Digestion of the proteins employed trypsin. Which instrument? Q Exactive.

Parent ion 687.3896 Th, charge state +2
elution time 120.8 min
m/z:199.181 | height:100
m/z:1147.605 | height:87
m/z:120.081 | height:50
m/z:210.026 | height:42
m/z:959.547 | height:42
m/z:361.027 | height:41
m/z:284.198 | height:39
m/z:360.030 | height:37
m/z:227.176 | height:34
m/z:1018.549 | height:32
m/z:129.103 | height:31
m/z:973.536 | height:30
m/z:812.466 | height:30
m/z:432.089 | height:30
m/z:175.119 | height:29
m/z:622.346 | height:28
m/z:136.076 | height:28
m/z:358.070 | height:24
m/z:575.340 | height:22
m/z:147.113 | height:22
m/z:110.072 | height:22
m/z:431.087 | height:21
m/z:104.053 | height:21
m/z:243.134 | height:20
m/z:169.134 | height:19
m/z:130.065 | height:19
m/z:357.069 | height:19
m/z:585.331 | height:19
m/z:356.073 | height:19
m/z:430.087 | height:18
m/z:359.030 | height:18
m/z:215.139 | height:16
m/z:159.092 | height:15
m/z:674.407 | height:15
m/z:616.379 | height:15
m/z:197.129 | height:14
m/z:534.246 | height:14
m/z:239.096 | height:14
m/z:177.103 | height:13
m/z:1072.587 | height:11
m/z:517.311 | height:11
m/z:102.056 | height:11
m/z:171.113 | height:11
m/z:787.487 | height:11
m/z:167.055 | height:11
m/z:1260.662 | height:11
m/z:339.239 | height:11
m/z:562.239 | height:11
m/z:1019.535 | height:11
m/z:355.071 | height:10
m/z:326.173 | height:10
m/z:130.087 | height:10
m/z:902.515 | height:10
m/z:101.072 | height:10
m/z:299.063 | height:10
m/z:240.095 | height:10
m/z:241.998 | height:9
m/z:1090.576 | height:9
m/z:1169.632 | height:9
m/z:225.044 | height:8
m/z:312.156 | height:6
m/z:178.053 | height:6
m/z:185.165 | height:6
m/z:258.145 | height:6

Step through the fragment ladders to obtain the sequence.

The 2+ precursor ion, m/z 687.3896, has neutral mass 1372.765 Da.

The y series goes from the C-terminus, and its starting value is water plus a proton (19.018):
y1 147.113: +128.095 = K
y? 575.340: +428.227 = a gap, left open
y? 674.407: +99.067 = V
y? 787.487: +113.080 = L/I
y? 902.515: +115.028 = D
y? 959.547: +57.032 = G
y? 1090.576: +131.029 = M
y? 1147.605: +57.029 = G
Gap between the last y ion and the whole peptide (MH+): 226.17 = a mass that would fit L/I + L/I

b ions in order from the N-terminus, measured from a proton (1.007):
b2 227.176: +226.169 = a mass that would fit L/I + L/I
b3 284.198: +57.022 = G

That gives {226.169}GMGDLV{428.227}K; these steps do not settle the rest. L is written for L/I.

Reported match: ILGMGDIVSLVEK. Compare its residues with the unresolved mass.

IL accounts for the 226.169 gap (calc. 226.168).
SLVE accounts for the 428.227 gap (calc. 428.227).
Peptide mass: 1372.764 Da (calculated).

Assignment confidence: 0.99
Ions assigned: 102.056 is imm E, 104.053 is imm M, 129.103 is y1-H2O, 130.087 is y1-NH3, 147.113 is y1, 199.181 is a2, 227.176 is b2, 258.145 is y2-H2O, 284.198 is b3, 575.340 is y5, 622.346 is y12-NH3(2+), 674.407 is y6, 787.487 is y7, 902.515 is y8, 959.547 is y9, 1072.587 is y10-H2O, 1090.576 is y10, 1147.605 is y11, 1260.662 is y12